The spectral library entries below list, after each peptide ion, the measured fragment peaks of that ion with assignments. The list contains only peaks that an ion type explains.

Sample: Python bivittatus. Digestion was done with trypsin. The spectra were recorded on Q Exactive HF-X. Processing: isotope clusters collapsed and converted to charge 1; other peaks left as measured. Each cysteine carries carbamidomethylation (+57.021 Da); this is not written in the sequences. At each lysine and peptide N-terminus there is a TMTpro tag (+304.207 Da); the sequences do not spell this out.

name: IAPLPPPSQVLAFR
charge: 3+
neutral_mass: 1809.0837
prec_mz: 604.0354
idx	Ion m/z	I(rel)	Ion
1	120.081	0.014	imm(F)
2	167.118	0.028	int. PP-CO
3	175.119	0.043	y1
4	185.092	0.013	int. PS
5	195.113	0.032	int. PP
6	295.140	0.014	int. PSQ-H2O
7	305.161	0.013	y2-NH3
8	305.214	0.051	cleaved tag
9	313.153	0.033	int. PSQ
10	390.303	0.100	a1
11	393.224	0.026	y3
12	410.203	0.018	int. PPSQ
13	412.219	0.023	int. PSQV
14	418.298	0.261	b1
15	461.341	0.017	a2
16	489.335	0.652	b2
17	506.309	0.048	y4
18	509.271	0.022	int. PPSQV
19	586.388	0.133	b3
20	622.356	0.015	int. PPSQVL
21	671.477	0.187	a4
22	699.472	0.523	b4
23	733.435	0.040	y6
24	820.468	0.112	y7
25	917.520	0.293	y8
26	918.523	0.301	y8 M+1
27	1014.573	1.000	y9
28	1094.603	0.014	y10-NH3
ID confidence: confident, 99%

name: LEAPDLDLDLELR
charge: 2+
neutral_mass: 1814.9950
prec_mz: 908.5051
idx	Ion m/z	I(rel)	Ion
1	158.092	0.024	y1-NH3
2	175.119	0.162	y1
3	213.087	0.018	int. PD
4	229.118	0.016	int. DL
5	243.134	0.020	int. LE
6	271.176	0.041	y2-NH3
7	288.203	0.229	y2
8	305.214	0.092	cleaved tag
9	344.145	0.013	int. DLD
10	390.303	0.087	a1
11	417.245	0.018	y3
12	418.298	0.187	b1
13	441.198	0.043	int. PDLD
14	519.347	0.026	a2
15	530.330	0.377	y4
16	547.341	0.193	b2
17	590.383	0.029	a3
18	618.378	0.218	b3
19	628.328	0.013	y5-NH3
20	645.356	0.030	y5
21	669.309	0.043	int. PDLDLD
22	758.441	0.351	y6
23	830.458	0.112	b5
24	856.439	0.013	y7-NH3
25	873.469	0.024	y7
26	943.541	0.019	b6
27	986.552	0.255	y8
28	1058.569	0.113	b7
29	1084.553	0.015	y9-NH3
30	1101.578	0.018	y9
31	1171.653	0.016	b8
32	1198.631	0.184	y10
33	1269.668	0.168	y11
34	1286.680	0.102	b9
35	1380.698	0.032	y12-H2O
36	1398.710	0.124	y12
37	1528.808	0.034	b11
38	1816.000	1.000	precursor
ID confidence: confident, 99%

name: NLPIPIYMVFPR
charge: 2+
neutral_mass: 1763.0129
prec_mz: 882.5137
idx	Ion m/z	I(rel)	Ion
1	120.081	0.151	imm(F)
2	136.076	0.073	imm(Y)
3	175.119	0.119	y1
4	255.145	0.086	y2-NH3
5	272.172	0.073	y2
6	305.214	0.089	cleaved tag
7	374.207	0.053	int. PIY
8	391.262	0.046	a1
9	419.259	0.458	b1
10	504.347	0.131	a2
11	505.246	0.041	int. PIYM
12	532.342	0.240	b2
13	604.318	0.037	int. PIYMV
14	629.394	0.046	b3
15	714.482	0.035	a4
16	742.478	0.214	b4
17	952.614	0.054	b6
18	1022.549	0.309	y8
19	1232.686	0.593	y10
20	1764.018	1.000	precursor
ID confidence: confident, 99%

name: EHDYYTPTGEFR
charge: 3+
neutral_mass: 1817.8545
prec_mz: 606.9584
idx	Ion m/z	I(rel)	Ion
1	110.072	0.185	imm(H)
2	120.081	0.025	imm(F)
3	136.076	0.195	imm(Y)
4	158.092	0.019	y1-NH3
5	171.113	0.022	int. TP-CO
6	175.119	0.064	y1
7	199.108	0.021	int. TP
8	251.103	0.031	int. DY-CO
9	253.093	0.026	int. HD
10	279.098	0.012	int. DY
11	288.119	0.013	int. TGE
12	305.161	0.028	y2-NH3
13	305.214	0.021	cleaved tag
14	322.187	0.115	y2
15	357.176	0.011	int. TPTG
16	385.172	0.027	int. PTGE
17	406.262	0.019	a1
18	434.257	0.199	b1
19	508.252	0.049	y4
20	543.321	0.077	a2
21	571.316	0.259	b2
22	609.299	0.082	y5
23	658.348	0.016	a3
24	668.332	0.024	b3-H2O
25	686.342	1.000	b3
26	689.324	0.032	y6-NH3
27	706.352	0.408	y6
28	807.400	0.108	y7
29	821.411	0.177	a4
30	849.406	0.201	b4
31	970.463	0.036	y8
32	1012.470	0.022	b5
33	1095.507	0.029	b6-H2O
ID confidence: confident, 99%

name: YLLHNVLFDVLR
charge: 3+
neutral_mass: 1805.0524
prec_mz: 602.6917
idx	Ion m/z	I(rel)	Ion
1	110.072	1.000	imm(H)
2	112.087	0.015	imm(R-NH3)
3	120.081	0.053	imm(F)
4	136.076	0.017	imm(Y)
5	158.093	0.031	y1-NH3
6	175.119	0.190	y1
7	185.165	0.015	int. VL-CO
8	186.124	0.036	int. NV-CO
9	213.160	0.022	int. VL
10	214.119	0.028	int. NV
11	251.151	0.014	int. LH
12	252.109	0.095	int. HN
13	271.176	0.050	y2-NH3
14	288.203	0.026	y2
15	305.214	0.030	cleaved tag
16	327.203	0.017	int. NVL
17	351.178	0.013	int. HNV
18	362.171	0.019	int. FDV
19	365.193	0.014	int. LHN
20	370.245	0.014	y3-NH3
21	376.186	0.052	int. LFD
22	387.271	0.269	y3
23	440.283	0.046	a1
24	468.278	0.265	b1
25	475.255	0.037	int. VLFD
26	502.298	0.054	y4
27	553.368	0.043	a2
28	581.362	0.501	b2
29	649.367	0.235	y5
30	666.450	0.066	a3
31	694.446	0.722	b3
32	745.427	0.014	y6-NH3
33	762.451	0.381	y6
34	803.510	0.052	a4
35	831.504	0.341	b4
36	861.519	0.266	y7
37	917.552	0.046	a5
38	945.547	0.446	b5
39	958.535	0.070	y8-NH3
40	975.562	0.477	y8
41	1016.622	0.047	a6
42	1044.616	0.099	b6
43	1095.596	0.029	y9-NH3
44	1112.622	0.169	y9
45	1157.700	0.020	b7
46	1225.707	0.038	y10
47	1338.785	0.025	y11
48	1402.765	0.015	b9-NH3
49	1419.795	0.048	b9
50	1806.058	0.033	precursor
ID confidence: confident, 99%